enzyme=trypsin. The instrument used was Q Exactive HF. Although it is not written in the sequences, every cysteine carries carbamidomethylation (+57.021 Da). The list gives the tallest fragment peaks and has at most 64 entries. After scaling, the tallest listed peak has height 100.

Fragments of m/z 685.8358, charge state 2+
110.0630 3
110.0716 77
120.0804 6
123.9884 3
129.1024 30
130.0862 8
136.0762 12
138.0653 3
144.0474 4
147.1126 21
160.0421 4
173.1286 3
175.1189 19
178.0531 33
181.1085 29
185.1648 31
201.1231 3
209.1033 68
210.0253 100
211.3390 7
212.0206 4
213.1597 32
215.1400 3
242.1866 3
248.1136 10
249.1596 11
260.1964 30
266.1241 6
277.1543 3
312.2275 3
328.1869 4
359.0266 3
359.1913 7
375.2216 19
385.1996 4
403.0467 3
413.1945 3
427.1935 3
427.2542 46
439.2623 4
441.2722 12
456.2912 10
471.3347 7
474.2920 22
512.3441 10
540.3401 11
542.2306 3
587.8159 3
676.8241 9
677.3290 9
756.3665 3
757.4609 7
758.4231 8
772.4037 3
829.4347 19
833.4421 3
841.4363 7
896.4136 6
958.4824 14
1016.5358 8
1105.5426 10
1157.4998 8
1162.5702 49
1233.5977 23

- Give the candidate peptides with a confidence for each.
  HAGFEGGQMPLAR
How sure: firm, 99%

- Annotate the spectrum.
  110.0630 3 none
110.0716 77 Imm-H
120.0804 6 Imm-F
123.9884 3 none
129.1024 30 none
130.0862 8 none
136.0762 12 none
138.0653 3 none
144.0474 4 none
147.1126 21 none
160.0421 4 none
173.1286 3 none
175.1189 19 y1
178.0531 33 none
181.1085 29 a2
185.1648 31 none
201.1231 3 none
209.1033 68 b2
210.0253 100 none
211.3390 7 none
212.0206 4 none
213.1597 32 none
215.1400 3 none
242.1866 3 none
248.1136 10 b3-H2O
249.1596 11 none
260.1964 30 none
266.1241 6 b3
277.1543 3 none
312.2275 3 none
328.1869 4 none
359.0266 3 none
359.1913 7 none
375.2216 19 none
385.1996 4 a4
403.0467 3 none
413.1945 3 b4
427.1935 3 none
427.2542 46 none
439.2623 4 y4-NH3
441.2722 12 none
456.2912 10 y4
471.3347 7 none
474.2920 22 none
512.3441 10 none
540.3401 11 none
542.2306 3 b5
587.8159 3 none
676.8241 9 parent-H2O^2+
677.3290 9 parent-NH3^2+
756.3665 3 none
757.4609 7 none
758.4231 8 none
772.4037 3 y7
829.4347 19 y8
833.4421 3 none
841.4363 7 none
896.4136 6 none
958.4824 14 y9
1016.5358 8 none
1105.5426 10 y10
1157.4998 8 none
1162.5702 49 y11
1233.5977 23 y12

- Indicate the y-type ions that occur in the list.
  y1, y4, y7, y8, y9, y10, y11 and y12.

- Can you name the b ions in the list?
  b2, b3, b4 and b5.

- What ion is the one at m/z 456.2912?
  The ion at m/z 456.2912 is y4, corresponding to the last 4 residues (PLAR), charge 1+.

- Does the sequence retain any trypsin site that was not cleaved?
  Zero missed sites.